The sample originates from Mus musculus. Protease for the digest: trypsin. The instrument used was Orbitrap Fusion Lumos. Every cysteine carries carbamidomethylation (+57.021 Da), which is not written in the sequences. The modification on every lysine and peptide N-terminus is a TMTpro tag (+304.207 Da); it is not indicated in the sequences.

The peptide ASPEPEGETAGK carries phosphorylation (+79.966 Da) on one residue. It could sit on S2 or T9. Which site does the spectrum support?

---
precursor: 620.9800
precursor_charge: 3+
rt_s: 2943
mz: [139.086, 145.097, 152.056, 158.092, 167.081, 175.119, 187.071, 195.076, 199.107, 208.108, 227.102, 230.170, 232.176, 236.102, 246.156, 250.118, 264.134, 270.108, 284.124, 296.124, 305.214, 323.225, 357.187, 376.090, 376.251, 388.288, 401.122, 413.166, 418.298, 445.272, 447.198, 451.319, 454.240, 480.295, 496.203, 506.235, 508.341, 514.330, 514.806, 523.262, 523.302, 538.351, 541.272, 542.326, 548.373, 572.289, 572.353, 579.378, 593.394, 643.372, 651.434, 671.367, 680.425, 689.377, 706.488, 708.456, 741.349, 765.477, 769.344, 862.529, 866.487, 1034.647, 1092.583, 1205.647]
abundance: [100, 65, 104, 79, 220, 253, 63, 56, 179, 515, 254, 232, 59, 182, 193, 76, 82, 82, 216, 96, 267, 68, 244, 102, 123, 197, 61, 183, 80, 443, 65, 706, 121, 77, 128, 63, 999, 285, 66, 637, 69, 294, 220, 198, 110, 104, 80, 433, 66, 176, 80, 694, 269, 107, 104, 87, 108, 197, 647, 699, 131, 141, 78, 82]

Modified at S2: AS[Phospho]PEPEGETAGK. S2, not T9, is consistent with y4 at 680.425, b4 at 769.344 and y6 at 866.487.

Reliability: 99%
Peak identities: [(451.32, "y1"), (508.34, "y2"), (579.38, "y3"), (680.43, "y4"), (866.49, "y6"), (1092.58, "y8"), (376.25, "b1"), (769.34, "b4"), (445.27, "b2-H3PO4"), (542.33, "b3-H3PO4"), (671.37, "b4-H3PO4"), (741.35, "a4"), (284.12, "PEG internal"), (413.17, "EPEG internal"), (305.21, "whole tag")]